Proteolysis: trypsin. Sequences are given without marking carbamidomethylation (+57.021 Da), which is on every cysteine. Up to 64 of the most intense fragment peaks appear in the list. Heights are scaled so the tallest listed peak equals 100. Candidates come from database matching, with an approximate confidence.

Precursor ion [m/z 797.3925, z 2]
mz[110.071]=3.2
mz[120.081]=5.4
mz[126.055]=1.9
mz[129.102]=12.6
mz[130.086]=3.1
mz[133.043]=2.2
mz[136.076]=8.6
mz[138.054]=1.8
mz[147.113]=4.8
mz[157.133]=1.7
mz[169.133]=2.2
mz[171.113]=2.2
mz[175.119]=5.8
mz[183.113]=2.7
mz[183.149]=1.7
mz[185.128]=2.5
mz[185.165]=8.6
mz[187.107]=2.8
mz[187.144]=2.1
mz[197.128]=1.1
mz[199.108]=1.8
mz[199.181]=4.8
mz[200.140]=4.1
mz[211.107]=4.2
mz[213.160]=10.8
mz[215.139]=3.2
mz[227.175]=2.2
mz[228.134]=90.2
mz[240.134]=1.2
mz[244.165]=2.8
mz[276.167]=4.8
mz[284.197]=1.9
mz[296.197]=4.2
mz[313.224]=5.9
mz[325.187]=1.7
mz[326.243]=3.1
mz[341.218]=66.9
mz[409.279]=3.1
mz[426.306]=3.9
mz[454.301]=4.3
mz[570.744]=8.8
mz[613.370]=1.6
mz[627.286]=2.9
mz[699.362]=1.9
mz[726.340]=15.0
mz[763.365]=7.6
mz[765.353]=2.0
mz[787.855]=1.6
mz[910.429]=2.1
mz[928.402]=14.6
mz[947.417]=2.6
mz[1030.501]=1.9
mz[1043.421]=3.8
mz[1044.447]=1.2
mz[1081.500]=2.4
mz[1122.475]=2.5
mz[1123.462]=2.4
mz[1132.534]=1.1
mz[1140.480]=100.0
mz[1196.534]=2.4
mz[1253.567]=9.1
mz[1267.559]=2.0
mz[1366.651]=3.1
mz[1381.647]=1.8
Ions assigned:
m/z 147.113: y1
m/z 763.365: y7
m/z 910.429: y8
m/z 1081.500: y10
m/z 1196.534: y11
m/z 1267.559: y12
m/z 213.160: b2
m/z 326.243: b3
m/z 129.102: y1-H2O
m/z 130.086: y1-NH3
m/z 187.107: y2-NH3
m/z 699.362: y7-CH4SO
m/z 185.165: a2
m/z 120.081: Imm-F
Hits:
1. LVIADGNFPVESM(ox)GK picked at isotope +1	tentative, 40%
Observed mass: 1592.770 Da (M+1 peak)